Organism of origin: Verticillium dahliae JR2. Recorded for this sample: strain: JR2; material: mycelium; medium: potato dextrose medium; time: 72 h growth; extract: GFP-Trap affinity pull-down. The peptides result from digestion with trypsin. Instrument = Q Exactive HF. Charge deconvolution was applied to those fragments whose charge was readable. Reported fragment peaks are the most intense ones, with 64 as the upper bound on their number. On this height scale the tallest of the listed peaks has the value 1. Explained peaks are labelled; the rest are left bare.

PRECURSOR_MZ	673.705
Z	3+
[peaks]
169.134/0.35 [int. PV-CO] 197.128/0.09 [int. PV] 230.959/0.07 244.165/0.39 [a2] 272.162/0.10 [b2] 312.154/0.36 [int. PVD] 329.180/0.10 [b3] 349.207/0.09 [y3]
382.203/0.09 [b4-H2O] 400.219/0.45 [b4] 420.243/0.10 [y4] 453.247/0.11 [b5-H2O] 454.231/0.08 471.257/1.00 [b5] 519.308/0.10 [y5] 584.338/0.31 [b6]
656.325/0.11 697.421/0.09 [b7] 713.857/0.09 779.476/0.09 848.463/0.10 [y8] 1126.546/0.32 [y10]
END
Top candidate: [Carbamidomethyl]-TLGAAIIPVDYTDIVATTK [0.75] / something unlisted [0.25]
Measured neutral mass: 2018.093 Da